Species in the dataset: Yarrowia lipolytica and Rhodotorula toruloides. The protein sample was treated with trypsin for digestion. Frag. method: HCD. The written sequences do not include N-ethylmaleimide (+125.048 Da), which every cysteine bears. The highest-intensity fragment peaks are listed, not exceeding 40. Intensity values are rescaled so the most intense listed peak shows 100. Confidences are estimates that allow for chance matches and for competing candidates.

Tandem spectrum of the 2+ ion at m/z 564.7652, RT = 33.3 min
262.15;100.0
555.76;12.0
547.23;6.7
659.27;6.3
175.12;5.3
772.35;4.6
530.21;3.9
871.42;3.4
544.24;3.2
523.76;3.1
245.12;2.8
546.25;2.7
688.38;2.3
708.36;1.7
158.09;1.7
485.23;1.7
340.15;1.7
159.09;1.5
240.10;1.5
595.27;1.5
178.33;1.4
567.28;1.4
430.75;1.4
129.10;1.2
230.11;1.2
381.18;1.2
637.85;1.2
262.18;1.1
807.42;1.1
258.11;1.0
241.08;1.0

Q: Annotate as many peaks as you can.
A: y3 at 381.18, y4 at 544.24, y5 at 659.27, y6 at 772.35, y7 at 871.42, b2 at 258.11, y1-H2O at 129.10, y5-CH4SO at 595.27, y6-CH4SO at 708.36, y7-CH4SO at 807.42, b2-H2O at 240.10, b2-NH3 at 241.08, b3-NH3 at 340.15, b5-H2O at 567.28, a2 at 230.11, prec-H2O(2+) at 555.76

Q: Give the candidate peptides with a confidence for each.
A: QEVLDYM[+15.9949]SK
Certainty: very strong

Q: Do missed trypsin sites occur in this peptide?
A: None.

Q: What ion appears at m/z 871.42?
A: The ion observed at m/z 871.42 is y7. It represents the last 7 residues (VLDYMSK), charge 1+.